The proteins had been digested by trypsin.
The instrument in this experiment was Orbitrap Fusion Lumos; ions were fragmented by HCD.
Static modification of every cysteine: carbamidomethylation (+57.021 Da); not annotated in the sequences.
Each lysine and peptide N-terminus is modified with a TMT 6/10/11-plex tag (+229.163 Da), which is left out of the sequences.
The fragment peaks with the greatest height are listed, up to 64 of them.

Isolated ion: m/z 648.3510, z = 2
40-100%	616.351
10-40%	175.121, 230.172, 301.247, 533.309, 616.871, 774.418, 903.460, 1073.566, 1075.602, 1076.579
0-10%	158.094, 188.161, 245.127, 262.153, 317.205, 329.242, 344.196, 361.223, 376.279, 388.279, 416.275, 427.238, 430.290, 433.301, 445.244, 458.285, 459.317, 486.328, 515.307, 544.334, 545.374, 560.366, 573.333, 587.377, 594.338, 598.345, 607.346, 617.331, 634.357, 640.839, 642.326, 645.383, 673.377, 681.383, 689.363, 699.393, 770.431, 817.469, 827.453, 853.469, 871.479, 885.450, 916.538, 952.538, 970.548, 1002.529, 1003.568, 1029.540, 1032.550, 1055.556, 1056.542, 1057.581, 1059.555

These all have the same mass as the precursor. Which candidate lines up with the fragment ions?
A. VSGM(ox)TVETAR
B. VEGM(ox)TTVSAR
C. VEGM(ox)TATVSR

Which one? C, VEGM(ox)TATVSR. Compare the matched b and y ions: 3 for A, 6 for B and 8 for C.

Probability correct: 0.99
Labelled peaks:
| m/z | ion |
|---|---|
| 158.09 | y1-17 |
| 175.12 | y1 |
| 230.17 | intact tag |
| 245.13 | y2-17 |
| 262.15 | y2 |
| 301.25 | a1 |
| 329.24 | b1 |
| 344.20 | y3-17 |
| 361.22 | y3 |
| 430.29 | a2 |
| 445.24 | y4-17 |
| 458.29 | b2 |
| 515.31 | b3 |
| 533.31 | y5 |
| 598.35 | b4-64 |
| 616.35 | y6-18 |
| 617.33 | y6-17 |
| 634.36 | y6 |
| 699.39 | b5-64 |
| 770.43 | b6-64 |
| 774.42 | y8-64 |
| 871.48 | b7-64 |
| 903.46 | y9-64 |
| 970.55 | b8-64 |
| 1057.58 | b9-64 |